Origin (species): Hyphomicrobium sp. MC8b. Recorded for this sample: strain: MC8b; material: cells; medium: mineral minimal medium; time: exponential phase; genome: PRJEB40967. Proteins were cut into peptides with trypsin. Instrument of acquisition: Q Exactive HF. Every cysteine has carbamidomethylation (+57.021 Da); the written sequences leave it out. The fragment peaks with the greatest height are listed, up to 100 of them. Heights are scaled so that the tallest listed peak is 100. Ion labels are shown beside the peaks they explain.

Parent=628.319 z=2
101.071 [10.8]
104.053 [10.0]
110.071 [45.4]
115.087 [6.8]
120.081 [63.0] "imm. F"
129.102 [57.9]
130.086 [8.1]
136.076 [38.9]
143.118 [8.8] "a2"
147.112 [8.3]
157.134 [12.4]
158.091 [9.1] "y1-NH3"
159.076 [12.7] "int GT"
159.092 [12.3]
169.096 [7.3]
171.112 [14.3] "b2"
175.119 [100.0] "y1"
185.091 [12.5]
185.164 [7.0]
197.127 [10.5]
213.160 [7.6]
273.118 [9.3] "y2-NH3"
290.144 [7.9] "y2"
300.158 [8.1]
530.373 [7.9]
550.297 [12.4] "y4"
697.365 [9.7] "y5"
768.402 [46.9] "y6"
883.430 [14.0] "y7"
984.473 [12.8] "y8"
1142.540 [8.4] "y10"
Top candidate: LGTTDAFFLDR
Reliability: secure
Competing matches: none close
Mods: none; Explained intensity: 55%; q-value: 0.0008; From protein: ATP:glycerol 3-phosphotransferase (SAMN04488557_2710, A0A1I7NQ62); Position in protein: 151-161